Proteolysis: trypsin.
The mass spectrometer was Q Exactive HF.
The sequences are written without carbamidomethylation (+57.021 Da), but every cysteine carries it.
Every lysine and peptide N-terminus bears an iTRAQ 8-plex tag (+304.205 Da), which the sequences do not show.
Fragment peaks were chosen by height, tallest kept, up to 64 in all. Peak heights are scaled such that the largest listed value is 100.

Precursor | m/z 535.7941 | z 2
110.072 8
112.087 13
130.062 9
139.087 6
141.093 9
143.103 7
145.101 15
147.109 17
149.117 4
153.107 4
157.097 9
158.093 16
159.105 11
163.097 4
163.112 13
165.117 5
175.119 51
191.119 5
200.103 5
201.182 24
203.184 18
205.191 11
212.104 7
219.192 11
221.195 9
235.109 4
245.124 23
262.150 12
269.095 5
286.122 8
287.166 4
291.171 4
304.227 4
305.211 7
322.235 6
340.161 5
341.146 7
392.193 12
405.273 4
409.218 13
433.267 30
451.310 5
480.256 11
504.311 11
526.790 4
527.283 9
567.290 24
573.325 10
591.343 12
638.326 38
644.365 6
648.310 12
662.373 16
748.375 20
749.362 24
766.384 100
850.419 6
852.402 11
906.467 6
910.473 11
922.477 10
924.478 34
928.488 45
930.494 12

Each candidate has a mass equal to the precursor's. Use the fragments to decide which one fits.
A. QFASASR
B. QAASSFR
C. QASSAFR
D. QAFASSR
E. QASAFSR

QASAFSR (E). Counting the matched b and y ions gives 4 for A, 7 for B, 7 for C, 6 for D and 10 for E.

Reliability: secure
Annotated peaks: 175.119 y1 +R | 262.150 y2 +S | 409.218 y3 +F | 480.256 y4 +A | 567.290 y5 +S | 638.326 y6 +A | 433.267 b1 +Q | 504.311 b2 +A | 591.343 b3 +S | 662.373 b4 +A | 158.093 y1-NH3 | 245.124 y2-NH3 | 392.193 y3-NH3 | 573.325 b3-H2O | 644.365 b4-H2O | 405.273 a1 | 526.790 precursor-H2O 2+ | 527.283 precursor-NH3 2+ | 112.087 R-NH3 immonium | 305.211 whole tag